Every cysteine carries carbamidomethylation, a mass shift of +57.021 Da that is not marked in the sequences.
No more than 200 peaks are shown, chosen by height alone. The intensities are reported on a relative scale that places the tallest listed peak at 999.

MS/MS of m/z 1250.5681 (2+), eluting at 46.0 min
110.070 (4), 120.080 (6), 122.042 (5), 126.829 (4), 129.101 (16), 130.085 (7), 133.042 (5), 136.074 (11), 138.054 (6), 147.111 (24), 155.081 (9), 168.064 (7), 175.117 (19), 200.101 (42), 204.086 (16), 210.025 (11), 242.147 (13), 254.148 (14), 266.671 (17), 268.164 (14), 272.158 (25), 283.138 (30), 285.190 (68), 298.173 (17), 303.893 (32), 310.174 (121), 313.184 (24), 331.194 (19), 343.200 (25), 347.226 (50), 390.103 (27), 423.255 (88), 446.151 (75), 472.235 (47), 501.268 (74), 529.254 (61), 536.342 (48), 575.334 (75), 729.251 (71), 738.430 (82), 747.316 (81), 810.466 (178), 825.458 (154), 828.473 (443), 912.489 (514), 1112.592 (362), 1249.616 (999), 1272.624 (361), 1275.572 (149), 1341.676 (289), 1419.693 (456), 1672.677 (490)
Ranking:
- AAGITDNDCYFCSLSSTTLIYK (almost certain, 99%)
Chemical formula: C108H166N26O38S2 | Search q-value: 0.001 | Neutral mass: 2499.122 Da | Order taken from the database: A1-G3, T5-D6, N7-Y10, S13-L14
Peak assignments: 120.080: immonium F | 129.101: y1-H2O | 130.085: y1-NH3 | 133.042: immonium C(cam) | 136.074: immonium Y | 147.111: y1 | 200.101: b3 | 242.147: int AGI | 254.148: int GIT-H2O | 272.158: int GIT | 285.190: a4 | 310.174: y2 | 313.184: b4 | 390.103: int NDC | 423.255: y3 | 529.254: b6 | 536.342: y4 | 738.430: y6 | 825.458: y7 | 912.489: y8 | 1112.592: y10 | 1272.624: y11 | 1419.693: y12

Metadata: Material from Polytomella sp. SAG 198.80 was analysed. Experimental condition: strain: SAG 198.80; material: cells; medium: HAP medium with acetate (1 gC/L); time: exponential growth phase. Protease used: trypsin. Measurements were performed with Q Exactive HF as the instrument.